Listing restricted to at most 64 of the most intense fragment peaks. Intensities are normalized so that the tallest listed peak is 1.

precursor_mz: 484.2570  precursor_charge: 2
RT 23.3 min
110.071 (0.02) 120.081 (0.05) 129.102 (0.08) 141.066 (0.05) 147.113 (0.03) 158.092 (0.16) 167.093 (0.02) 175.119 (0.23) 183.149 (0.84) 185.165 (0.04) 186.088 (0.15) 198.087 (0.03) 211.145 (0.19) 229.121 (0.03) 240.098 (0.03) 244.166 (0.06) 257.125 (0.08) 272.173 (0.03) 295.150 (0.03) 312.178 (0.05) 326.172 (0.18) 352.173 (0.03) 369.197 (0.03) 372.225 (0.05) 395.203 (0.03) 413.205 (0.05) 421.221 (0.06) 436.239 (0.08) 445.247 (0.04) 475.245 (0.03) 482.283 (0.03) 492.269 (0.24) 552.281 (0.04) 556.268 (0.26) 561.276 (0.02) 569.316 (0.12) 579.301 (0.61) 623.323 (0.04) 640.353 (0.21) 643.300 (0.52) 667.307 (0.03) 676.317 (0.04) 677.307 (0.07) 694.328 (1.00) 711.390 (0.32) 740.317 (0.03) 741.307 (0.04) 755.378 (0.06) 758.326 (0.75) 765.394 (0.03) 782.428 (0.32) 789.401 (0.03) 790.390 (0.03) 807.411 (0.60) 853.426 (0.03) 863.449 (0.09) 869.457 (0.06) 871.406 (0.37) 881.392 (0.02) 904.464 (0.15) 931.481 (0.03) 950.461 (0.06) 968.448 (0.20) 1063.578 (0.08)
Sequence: NAAAASLH[+57.0215]R (70%)
Peaks accounted for: y1 = 175.119; y2 = 369.197; y3 = 482.283; y4 = 569.316; y5 = 640.353; y6 = 711.390; y7 = 782.428; b2 = 186.088; b3 = 257.125; y2-NH3 = 352.173; y5-NH3 = 623.323; y7-NH3 = 765.394; b3-NH3 = 240.098; a2 = 158.092; internal SLH[+57.0215] = 395.203; Imm-H = 110.071

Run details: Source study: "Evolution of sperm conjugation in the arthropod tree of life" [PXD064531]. Sample details: organism: Cuerna striata; material: spermatostyles (pooled from several males); extract: SDS-PAGE gel slice, in-gel tryptic digest; fraction: gel slice 2. The sample was digested using trypsin. Mass spectrometer used: Orbitrap Fusion Lumos.